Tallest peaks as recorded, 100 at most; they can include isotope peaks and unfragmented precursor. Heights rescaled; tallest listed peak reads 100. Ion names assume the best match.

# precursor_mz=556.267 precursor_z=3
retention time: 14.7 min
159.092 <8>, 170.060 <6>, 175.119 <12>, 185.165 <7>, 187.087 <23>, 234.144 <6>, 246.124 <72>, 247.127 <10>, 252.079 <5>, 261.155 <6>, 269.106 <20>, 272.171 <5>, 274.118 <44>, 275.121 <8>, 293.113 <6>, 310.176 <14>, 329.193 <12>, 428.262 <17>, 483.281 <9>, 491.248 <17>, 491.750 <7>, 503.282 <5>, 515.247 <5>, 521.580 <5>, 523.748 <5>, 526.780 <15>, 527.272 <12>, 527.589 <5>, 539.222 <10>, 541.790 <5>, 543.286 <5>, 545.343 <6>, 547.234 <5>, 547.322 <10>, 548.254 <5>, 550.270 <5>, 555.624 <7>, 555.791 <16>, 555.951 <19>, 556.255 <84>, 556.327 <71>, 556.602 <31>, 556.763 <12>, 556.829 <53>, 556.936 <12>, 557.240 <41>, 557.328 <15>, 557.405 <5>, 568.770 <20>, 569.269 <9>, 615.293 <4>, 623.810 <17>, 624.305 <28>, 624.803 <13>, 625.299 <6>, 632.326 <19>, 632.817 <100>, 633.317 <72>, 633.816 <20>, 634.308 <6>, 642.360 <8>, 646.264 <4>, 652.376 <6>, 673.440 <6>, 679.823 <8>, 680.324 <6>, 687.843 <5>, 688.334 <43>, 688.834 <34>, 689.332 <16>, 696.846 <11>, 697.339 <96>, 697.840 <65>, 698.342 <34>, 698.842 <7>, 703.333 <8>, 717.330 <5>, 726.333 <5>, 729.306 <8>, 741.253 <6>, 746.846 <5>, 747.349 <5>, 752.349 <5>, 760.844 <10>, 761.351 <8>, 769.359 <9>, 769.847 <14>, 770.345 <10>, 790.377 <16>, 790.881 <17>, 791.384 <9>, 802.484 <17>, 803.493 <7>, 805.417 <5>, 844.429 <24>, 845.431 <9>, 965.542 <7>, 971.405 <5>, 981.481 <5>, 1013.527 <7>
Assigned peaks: 234.144 (y2) | 652.376 (y5) | 526.780 (y8++) | 632.817 (y10++) | 697.339 (y11++) | 790.377 (y12++) | 274.118 (b2) | 717.330 (b11++) | 760.844 (b12++) | 623.810 (y10-H2O++) | 624.305 (y10-NH3++) | 688.334 (y11-H2O++) | 246.124 (a2) | 550.270 (parent-H2O+++) | 769.359 (internal PDRQ[Deamidated]DR) | 159.092 (Imm-W) | 247.127 (a2 isotope) | 275.121 (b2 isotope) | 624.803 (y10-NH3++ isotope) | 625.299 (y10-NH3++ 2nd isotope) | 633.317 (y10++ isotope) | 633.816 (y10++ 2nd isotope) | 688.834 (y11-H2O++ isotope) | 689.332 (y11-H2O++ 2nd isotope) | 697.840 (y11++ isotope) | 698.342 (y11++ 2nd isotope) | 698.842 (y11++ 3rd isotope) | 761.351 (b12++ isotope) | 790.881 (y12++ isotope) | 791.384 (y12++ 2nd isotope)
First choice: SWEPDRQ[Deamidated]DRYVSK (95%)
Bonds covered: 7 of 12
Measured neutral mass: 1665.779 Da
Stretches of unproven order: P4-D5, R6-D8, R9-V11

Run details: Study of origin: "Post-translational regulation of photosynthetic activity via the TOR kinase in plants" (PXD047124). Organism: Nicotiana benthamiana. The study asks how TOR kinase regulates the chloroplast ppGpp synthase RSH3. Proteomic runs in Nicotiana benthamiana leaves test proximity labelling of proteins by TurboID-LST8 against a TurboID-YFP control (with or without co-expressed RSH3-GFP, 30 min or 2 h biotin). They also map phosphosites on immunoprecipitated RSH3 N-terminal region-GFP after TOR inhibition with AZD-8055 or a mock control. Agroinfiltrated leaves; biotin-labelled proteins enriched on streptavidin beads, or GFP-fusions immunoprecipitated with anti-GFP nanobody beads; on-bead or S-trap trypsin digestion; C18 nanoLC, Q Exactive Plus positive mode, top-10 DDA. Digestion enzyme: trypsin. Fragmentation was carried out by HCD.